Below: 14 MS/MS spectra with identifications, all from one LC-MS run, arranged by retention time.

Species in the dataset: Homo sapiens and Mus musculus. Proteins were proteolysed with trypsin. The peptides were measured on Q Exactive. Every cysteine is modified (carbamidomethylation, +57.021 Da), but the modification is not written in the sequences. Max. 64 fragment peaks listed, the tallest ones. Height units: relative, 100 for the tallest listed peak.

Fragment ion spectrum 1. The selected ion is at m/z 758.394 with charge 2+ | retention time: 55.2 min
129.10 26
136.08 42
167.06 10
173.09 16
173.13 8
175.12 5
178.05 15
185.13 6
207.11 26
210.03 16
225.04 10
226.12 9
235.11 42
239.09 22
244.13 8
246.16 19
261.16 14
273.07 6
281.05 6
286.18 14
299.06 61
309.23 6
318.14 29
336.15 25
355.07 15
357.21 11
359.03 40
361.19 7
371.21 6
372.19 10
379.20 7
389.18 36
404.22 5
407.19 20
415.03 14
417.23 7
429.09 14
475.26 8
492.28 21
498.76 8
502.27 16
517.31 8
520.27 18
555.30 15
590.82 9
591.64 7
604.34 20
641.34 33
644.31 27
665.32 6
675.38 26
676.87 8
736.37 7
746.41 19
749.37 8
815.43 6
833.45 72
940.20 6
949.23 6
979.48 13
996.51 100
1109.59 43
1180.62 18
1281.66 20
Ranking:
#1 YATALYSAASKQNK (99%)
Matched peaks: y1-H2O at 129.10, immonium Y at 136.08, internal-AT at 173.09, internal-AL at 185.13, a2 at 207.11, b2 at 235.11, y2-NH3 at 244.13, y2 at 261.16, internal-TAL at 286.18, b3-H2O at 318.14, b3 at 336.15, internal-ATAL at 357.21, y3-H2O at 371.21, y3-NH3 at 372.19, a4 at 379.20, b4-H2O at 389.18, b4 at 407.19, y8^2 at 417.23, a5 at 492.28, y9^2 at 498.76, b5-H2O at 502.27, y4 at 517.31, b5 at 520.27, y10^2 at 555.30, y11^2 at 590.82, y5 at 604.34, y12^2 at 641.34, b6-H2O at 665.32, y6 at 675.38, y7 at 746.41, y8-H2O at 815.43, y8 at 833.45, y9-NH3 at 979.48, y9 at 996.51, y10 at 1109.59, y11 at 1180.62, y12 at 1281.66

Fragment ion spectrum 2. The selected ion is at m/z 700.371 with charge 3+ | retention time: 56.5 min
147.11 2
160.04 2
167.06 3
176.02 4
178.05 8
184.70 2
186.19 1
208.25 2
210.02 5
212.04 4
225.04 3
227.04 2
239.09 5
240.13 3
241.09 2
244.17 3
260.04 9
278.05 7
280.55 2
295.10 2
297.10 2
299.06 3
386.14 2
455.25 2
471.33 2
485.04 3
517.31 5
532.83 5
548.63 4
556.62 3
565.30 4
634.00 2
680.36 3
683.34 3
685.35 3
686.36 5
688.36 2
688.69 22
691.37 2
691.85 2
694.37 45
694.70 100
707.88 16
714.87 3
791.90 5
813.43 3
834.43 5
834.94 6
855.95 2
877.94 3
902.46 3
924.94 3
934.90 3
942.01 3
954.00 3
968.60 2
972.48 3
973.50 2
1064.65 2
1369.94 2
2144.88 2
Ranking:
#1 QAKELDRERAAANEQLTR (90%)
Matched peaks: y4 at 517.31, y10^2 at 565.30, b6 at 685.35, precursor-H2O^3 at 694.37, precursor-NH3^3 at 694.70, y12^2 at 707.88, b14^2 at 791.90, y7-H2O at 813.43, y15-NH3^2 at 877.94, y8 at 902.46, y9 at 973.50

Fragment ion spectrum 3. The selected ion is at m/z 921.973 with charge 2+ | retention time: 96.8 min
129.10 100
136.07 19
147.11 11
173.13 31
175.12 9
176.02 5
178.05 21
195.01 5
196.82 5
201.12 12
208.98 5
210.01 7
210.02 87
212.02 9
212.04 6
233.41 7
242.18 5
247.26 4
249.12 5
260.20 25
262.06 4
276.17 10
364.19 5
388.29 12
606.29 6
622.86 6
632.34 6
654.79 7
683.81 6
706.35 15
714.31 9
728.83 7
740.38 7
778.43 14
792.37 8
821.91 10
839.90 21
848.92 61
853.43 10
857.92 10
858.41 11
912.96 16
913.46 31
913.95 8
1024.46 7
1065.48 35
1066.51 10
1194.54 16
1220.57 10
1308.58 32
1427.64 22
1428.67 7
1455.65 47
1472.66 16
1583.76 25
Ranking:
#1 SIYGERFPDENFKLK (99%)
Matched peaks: y1-H2O at 129.10, immonium Y at 136.07, y1 at 147.11, a2 at 173.13, b2 at 201.12, y2-H2O at 242.18, y2 at 260.20, internal-FK at 276.17, b3 at 364.19, y3 at 388.29, b11^2 at 654.79, b6 at 706.35, y12^2 at 740.38, y6 at 778.43, b13^2 at 792.37, y13^2 at 821.91, b14-H2O^2 at 839.90, b14^2 at 848.92, b7 at 853.43, precursor-H2O^2 at 912.96, precursor-NH3^2 at 913.46, b9 at 1065.48, b10 at 1194.54, b11 at 1308.58, b12 at 1455.65, b13 at 1583.76

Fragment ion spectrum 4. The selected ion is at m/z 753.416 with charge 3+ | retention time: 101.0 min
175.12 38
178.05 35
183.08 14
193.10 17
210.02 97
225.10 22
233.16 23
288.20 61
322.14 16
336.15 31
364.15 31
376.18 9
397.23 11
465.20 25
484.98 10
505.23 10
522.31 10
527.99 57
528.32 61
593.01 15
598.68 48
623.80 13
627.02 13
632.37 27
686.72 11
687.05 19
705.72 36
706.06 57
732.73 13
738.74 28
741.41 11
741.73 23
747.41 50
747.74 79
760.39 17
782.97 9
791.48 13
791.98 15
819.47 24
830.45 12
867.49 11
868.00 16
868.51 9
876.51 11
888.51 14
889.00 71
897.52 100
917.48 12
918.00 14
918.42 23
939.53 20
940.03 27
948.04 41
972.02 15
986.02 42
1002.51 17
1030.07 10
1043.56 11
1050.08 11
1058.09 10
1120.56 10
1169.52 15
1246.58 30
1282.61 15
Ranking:
#1 (ac)-TGYTPDEKLRLQQLRELR (90%)
Matched peaks: y1 at 175.12, b2-H2O at 183.08, y2 at 288.20, internal-GYT at 322.14, a3 at 336.15, b3 at 364.15, b4 at 465.20, y8^2 at 528.32, y15^3 at 632.37, y16^3 at 686.72, y16^3 M+1 at 687.05, y17^3 at 705.72, y17^3 M+1 at 706.06, precursor-H2O^3 at 747.41, precursor-NH3^3 at 747.74, y12-NH3^2 at 782.97, y12^2 at 791.48, y12^2 M+1 at 791.98, y14-H2O^2 at 888.51, y14-NH3^2 at 889.00, y14^2 at 897.52, y15-NH3^2 at 939.53, y15-NH3^2 M+1 at 940.03, y15^2 at 948.04, b16^2 at 986.02, y17^2 at 1058.09

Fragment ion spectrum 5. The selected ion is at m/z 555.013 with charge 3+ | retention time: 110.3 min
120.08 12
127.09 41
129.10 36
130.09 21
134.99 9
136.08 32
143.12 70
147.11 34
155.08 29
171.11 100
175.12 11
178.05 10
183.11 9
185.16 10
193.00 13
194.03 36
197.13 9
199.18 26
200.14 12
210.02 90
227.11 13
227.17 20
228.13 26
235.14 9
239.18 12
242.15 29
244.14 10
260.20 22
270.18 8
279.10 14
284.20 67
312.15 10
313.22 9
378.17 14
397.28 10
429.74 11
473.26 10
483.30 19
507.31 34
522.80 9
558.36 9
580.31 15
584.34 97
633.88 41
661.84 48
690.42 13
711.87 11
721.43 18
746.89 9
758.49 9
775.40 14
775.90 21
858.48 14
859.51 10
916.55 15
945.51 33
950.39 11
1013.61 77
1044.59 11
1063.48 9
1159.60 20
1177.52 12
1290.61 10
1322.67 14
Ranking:
#1 GILLVGPPGTGKTLLAR (99%)
Matched peaks: a2 at 143.12, b2 at 171.11, y1 at 175.12, internal-LVG at 270.18, b3 at 284.20, b4 at 397.28, y10^2 at 507.31, y12^2 at 584.34, y13^2 at 633.88, y14^2 at 690.42, y7 at 758.49, y9 at 916.55, y10 at 1013.61

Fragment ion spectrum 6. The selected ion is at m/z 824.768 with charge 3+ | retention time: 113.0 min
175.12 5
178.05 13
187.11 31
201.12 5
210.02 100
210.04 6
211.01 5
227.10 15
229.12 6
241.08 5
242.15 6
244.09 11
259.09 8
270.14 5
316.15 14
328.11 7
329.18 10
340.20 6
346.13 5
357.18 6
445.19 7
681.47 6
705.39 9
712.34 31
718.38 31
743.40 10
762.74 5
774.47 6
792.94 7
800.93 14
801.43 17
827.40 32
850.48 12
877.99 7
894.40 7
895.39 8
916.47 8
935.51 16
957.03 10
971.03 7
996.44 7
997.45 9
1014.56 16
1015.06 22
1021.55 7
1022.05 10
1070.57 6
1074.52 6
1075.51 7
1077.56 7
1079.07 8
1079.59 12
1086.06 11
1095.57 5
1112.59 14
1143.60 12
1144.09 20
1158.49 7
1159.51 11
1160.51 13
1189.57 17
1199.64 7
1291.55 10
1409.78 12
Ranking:
#1 SVEESAGLVGLKLPHQPGGKGWEP (90%)
Matched peaks: b2 at 187.11, y2-H2O at 227.10, internal-AGL at 242.15, b3 at 316.15, internal-EES-H2O at 328.11, internal-SAGL at 329.18, internal-PGGK at 340.20, internal-EES at 346.13, b4 at 445.19, y7-H2O at 712.34, y22^3 at 762.74, y15^2 at 800.93, y15^2 M+1 at 801.43, y8 at 827.40, y16^2 at 850.48, y18^2 at 935.51, y19^2 at 971.03, y20^2 at 1014.56, y20^2 M+1 at 1015.06, b21^2 at 1021.55, b21^2 M+1 at 1022.05, y21-NH3^2 at 1070.57, y10-H2O at 1074.52, y10-H2O M+1 at 1075.51, y21^2 at 1079.07, y22^2 at 1143.60, y22^2 M+1 at 1144.09, y11 at 1189.57

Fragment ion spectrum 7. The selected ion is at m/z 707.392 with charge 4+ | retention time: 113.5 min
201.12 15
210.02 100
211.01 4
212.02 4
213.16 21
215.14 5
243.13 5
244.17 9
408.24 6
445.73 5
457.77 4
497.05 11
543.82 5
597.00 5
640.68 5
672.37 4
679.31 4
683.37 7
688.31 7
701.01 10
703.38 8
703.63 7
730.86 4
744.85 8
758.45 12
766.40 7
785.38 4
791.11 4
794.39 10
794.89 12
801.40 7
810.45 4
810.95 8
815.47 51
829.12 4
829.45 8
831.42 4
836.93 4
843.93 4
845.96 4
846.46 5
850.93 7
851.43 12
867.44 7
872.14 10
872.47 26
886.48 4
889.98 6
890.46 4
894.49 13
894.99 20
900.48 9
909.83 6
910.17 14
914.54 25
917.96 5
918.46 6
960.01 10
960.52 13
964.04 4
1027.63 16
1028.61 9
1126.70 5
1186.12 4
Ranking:
#1 VLEDSDLKKSDIDEIVLVGGSTRIPK (90%)
Matched peaks: b2 at 213.16, y2 at 244.17, y8^2 at 408.24, y9^2 at 457.77, b12^2 at 672.37, y7 at 758.45, b14-H2O^2 at 785.38, b14^2 at 794.39, b14^2 M+1 at 794.89, y8 at 815.47, y23^3 at 829.12, y23^3 M+1 at 829.45, b15^2 at 850.93, b15^2 M+1 at 851.43, y24^3 at 872.14, a8 at 872.47, b8 at 900.48, y25^3 at 909.83, y25^3 M+1 at 910.17, y9 at 914.54, y18^2 at 964.04, y10 at 1027.63, y11 at 1126.70

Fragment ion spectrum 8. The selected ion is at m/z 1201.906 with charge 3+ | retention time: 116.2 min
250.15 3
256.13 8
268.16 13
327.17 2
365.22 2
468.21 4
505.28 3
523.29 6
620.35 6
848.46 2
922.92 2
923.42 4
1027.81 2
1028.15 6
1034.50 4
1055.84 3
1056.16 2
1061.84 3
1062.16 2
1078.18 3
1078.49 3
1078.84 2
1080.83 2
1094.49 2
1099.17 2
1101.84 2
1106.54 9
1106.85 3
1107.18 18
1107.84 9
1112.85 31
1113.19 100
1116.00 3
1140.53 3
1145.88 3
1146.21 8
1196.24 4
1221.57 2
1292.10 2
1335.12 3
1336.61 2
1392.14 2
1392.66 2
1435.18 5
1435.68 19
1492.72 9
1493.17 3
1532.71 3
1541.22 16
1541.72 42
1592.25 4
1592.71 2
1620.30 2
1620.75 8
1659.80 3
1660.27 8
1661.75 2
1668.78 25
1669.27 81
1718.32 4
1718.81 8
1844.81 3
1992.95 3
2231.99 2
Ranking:
#1 APVPGTPDSLSSGSSRDVQGTDASLDEELDRVKMS (90%)
Matched peaks: b3-H2O at 250.15, internal-PGT at 256.13, b3 at 268.16, b4 at 365.22, internal-PGTPD at 468.21, b6-H2O at 505.28, b6 at 523.29, y5 at 620.35, y7 at 848.46, y9 at 1106.54, y32^3 at 1112.85, y32^3 M+1 at 1113.19, y33^3 at 1145.88, y33^3 M+1 at 1146.21, precursor-NH3^3 at 1196.24, y10 at 1221.57, y25^2 at 1335.12, b29^2 at 1435.18, y13 at 1492.72, y29-NH3^2 at 1532.71, y29^2 at 1541.22, y29^2 M+1 at 1541.72, b32^2 at 1620.30, y32-H2O^2 at 1659.80, y32-NH3^2 at 1660.27, y32^2 at 1668.78, y32^2 M+1 at 1669.27, y33^2 at 1718.32, y33^2 M+1 at 1718.81, y18 at 1992.95

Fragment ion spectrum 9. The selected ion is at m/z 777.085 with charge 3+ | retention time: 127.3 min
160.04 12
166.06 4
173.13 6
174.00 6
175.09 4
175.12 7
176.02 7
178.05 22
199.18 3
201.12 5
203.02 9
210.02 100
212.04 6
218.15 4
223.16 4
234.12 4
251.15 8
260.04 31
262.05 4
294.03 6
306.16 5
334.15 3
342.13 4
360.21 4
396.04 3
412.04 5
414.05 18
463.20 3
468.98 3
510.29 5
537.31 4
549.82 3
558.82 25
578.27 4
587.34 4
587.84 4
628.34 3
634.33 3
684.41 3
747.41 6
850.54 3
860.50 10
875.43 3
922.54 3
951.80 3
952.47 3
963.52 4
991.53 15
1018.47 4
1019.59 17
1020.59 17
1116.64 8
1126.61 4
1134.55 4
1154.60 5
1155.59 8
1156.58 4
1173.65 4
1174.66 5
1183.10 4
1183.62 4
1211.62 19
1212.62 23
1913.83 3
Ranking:
#1 SLYRNVLM(ox)YGPPGTGKTLFAK (90%)
Matched peaks: a2 at 173.13, b2 at 201.12, y2 at 218.15, y10^2 at 510.29, y11-H2O^2 at 549.82, y11^2 at 558.82, y12^2 at 587.34, y12^2 M+1 at 587.84, b5 at 634.33, y9 at 922.54, y10 at 1019.59, y10 M+1 at 1020.59, y11 at 1116.64, b9 at 1156.58, y12 at 1173.65, y12 M+1 at 1174.66

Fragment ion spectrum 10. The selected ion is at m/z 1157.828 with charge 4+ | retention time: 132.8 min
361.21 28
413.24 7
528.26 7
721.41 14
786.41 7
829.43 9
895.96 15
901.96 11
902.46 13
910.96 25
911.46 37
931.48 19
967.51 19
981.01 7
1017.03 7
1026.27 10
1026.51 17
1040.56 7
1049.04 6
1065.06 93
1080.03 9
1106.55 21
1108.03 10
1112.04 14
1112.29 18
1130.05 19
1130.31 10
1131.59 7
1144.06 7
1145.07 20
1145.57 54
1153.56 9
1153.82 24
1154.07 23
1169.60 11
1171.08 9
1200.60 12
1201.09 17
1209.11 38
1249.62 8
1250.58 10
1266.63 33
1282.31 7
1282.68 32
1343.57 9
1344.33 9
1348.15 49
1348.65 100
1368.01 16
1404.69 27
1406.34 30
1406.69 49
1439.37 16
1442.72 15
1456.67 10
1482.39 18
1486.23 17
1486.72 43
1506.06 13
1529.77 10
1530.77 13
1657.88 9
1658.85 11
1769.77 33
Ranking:
#1 IAEVDASVVREICSKYIYDQCPAVAGYGPIEQLPDYNRIR (90%)
Matched peaks: y5^2 at 361.21, b4 at 413.24, b5 at 528.26, y5 at 721.41, b15^2 at 829.43, y15^2 at 895.96, b16-H2O^2 at 901.96, b16-NH3^2 at 902.46, b16^2 at 910.96, b16^2 M+1 at 911.46, y16^2 at 931.48, b17^2 at 967.51, y17^2 at 981.01, b10 at 1040.56, b18^2 at 1049.04, y19^2 at 1065.06, b19^2 at 1106.55, y20^2 at 1145.07, y20^2 M+1 at 1145.57, precursor-NH3^4 at 1153.56, precursor-NH3^4 M+1 at 1153.82, precursor-NH3^4 M+2 at 1154.07, b11 at 1169.60, y21-NH3^2 at 1200.60, y21^2 at 1209.11, b21^2 at 1250.58, y22^2 at 1266.63, b12 at 1282.68, y23^2 at 1348.15, y23^2 M+1 at 1348.65, y24^2 at 1404.69, b13 at 1442.72, y25^2 at 1486.23, b14 at 1529.77, b14 M+1 at 1530.77, b15 at 1657.88

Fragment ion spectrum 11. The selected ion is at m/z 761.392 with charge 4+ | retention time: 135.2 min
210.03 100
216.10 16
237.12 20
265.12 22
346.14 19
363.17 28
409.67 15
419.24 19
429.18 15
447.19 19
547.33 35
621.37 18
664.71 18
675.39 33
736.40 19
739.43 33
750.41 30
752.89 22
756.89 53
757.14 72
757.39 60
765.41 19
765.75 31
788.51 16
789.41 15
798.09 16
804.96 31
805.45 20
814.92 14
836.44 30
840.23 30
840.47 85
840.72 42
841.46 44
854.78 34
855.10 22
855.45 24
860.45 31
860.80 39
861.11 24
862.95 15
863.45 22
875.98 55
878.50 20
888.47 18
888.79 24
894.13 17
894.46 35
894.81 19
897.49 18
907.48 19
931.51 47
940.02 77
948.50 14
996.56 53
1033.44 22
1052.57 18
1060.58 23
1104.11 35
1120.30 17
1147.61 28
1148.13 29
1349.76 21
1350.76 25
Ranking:
#1 QAYTGNNSSQIQAAMKGFEEVIKKFPR (99%)
Matched peaks: internal-SQ at 216.10, internal-YT-CO at 237.12, internal-YT at 265.12, b3-NH3 at 346.14, b3 at 363.17, y3 at 419.24, b4-NH3 at 447.19, y4 at 547.33, y17^3 at 664.71, y11^2 at 675.39, y19^3 at 736.40, y12^2 at 739.43, precursor-H2O^4 at 756.89, precursor-NH3^4 at 757.14, precursor-NH3^4 M+1 at 757.39, y20^3 at 765.41, y6 at 788.51, y13^2 at 804.96, y14^2 at 840.47, y22^3 at 841.46, y23^3 at 860.45, y15^2 at 875.98, y24^3 at 894.13, y24^3 M+1 at 894.46, y16-NH3^2 at 931.51, y16^2 at 940.02, y25^3 at 948.50, y17^2 at 996.56, b10-H2O at 1033.44, y18^2 at 1060.58, y19^2 at 1104.11, y20^2 at 1147.61, y11 at 1349.76, y11 M+1 at 1350.76

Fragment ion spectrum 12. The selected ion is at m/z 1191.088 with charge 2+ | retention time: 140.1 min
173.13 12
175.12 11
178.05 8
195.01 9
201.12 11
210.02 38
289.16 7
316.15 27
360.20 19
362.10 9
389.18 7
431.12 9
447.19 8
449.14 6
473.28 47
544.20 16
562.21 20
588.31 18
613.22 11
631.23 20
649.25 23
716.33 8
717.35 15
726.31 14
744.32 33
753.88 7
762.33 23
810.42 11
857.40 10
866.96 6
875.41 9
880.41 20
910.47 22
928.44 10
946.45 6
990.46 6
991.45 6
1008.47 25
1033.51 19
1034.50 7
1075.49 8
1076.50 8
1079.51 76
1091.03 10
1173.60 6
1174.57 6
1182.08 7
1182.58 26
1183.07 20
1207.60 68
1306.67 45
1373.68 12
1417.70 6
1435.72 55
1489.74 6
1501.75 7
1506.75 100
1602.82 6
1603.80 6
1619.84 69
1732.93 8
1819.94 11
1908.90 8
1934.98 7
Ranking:
#1 SLDMDSIIAEVKAQYEDIANR (99%)
Matched peaks: a2 at 173.13, y1 at 175.12, b2 at 201.12, y2 at 289.16, b3 at 316.15, y3 at 360.20, internal-DMD at 362.10, b4 at 447.19, y4 at 473.28, b5-H2O at 544.20, b5 at 562.21, y5 at 588.31, b6 at 649.25, y6 at 717.35, b7-H2O at 744.32, y13^2 at 753.88, b7 at 762.33, y14^2 at 810.42, b8-H2O at 857.40, y15^2 at 866.96, b8 at 875.41, y7 at 880.41, y16^2 at 910.47, b9-H2O at 928.44, b9 at 946.45, y8-H2O at 990.46, y8-NH3 at 991.45, y8 at 1008.47, y18^2 at 1033.51, b10 at 1075.49, b10 M+1 at 1076.50, y9 at 1079.51, y19^2 at 1091.03, b11 at 1174.57, precursor-H2O^2 at 1182.08, precursor-NH3^2 at 1182.58, y10 at 1207.60, y11 at 1306.67, b13 at 1373.68, y12-H2O at 1417.70, y12 at 1435.72, b14 at 1501.75, y13 at 1506.75, y14-NH3 at 1602.82, y14 at 1619.84, y15 at 1732.93, y16 at 1819.94, b17 at 1908.90, y17 at 1934.98

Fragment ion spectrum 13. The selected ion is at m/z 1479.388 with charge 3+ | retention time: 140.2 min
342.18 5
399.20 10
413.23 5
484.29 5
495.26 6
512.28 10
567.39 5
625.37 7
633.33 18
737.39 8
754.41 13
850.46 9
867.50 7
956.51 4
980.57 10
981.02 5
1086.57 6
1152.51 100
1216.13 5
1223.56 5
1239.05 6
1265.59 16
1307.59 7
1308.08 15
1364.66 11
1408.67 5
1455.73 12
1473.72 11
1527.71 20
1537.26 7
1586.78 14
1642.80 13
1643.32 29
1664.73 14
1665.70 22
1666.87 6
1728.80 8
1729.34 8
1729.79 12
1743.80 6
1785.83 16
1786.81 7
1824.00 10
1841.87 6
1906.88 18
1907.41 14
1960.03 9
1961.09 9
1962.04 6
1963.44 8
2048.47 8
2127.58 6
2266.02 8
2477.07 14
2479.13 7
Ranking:
#1 NVQGIIEILKGMQELGVHPDQETYTDYVIPCFDSVNSAR (90%)
Matched peaks: b3 at 342.18, b4 at 399.20, a5 at 484.29, b5-NH3 at 495.26, b5 at 512.28, b6 at 625.37, y6 at 633.33, b7-NH3 at 737.39, b7 at 754.41, b8-NH3 at 850.46, b8 at 867.50, b9 at 980.57, b20^2 at 1086.57, y10 at 1152.51, y21^2 at 1239.05, y11 at 1265.59, y22^2 at 1307.59, y22^2 M+1 at 1308.08, y12 at 1364.66, precursor-NH3^3 at 1473.72, y13 at 1527.71, b29^2 at 1642.80, y29^2 at 1664.73, y30^2 at 1728.80, y15 at 1743.80, y32^2 at 1841.87, y16 at 1906.88, b18 at 1960.03, y21 at 2477.07

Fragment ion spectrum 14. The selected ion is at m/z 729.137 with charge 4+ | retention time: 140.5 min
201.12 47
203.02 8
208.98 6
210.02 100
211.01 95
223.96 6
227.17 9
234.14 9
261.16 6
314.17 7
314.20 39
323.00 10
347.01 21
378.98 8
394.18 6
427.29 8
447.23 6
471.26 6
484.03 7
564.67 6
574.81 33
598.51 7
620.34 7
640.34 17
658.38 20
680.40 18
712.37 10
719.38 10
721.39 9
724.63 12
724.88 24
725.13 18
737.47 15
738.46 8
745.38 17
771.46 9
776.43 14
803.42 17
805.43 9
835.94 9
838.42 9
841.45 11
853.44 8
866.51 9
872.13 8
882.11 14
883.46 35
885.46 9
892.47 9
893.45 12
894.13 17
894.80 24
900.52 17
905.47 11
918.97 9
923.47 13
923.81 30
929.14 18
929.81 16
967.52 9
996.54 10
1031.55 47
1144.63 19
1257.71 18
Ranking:
#1 RIPLAEWESRIAEVDASVVREICSK (90%)
Matched peaks: y2 at 234.14, y3 at 394.18, y10^2 at 574.81, y17^3 at 640.34, b6 at 680.40, precursor-H2O^4 at 724.63, precursor-NH3^4 at 724.88, precursor-NH3^4 M+1 at 725.13, y19^3 at 745.38, b13^2 at 776.43, y15^2 at 838.42, y23^3 at 882.11, b15^2 at 883.46, b23^3 at 894.13, b16^2 at 918.97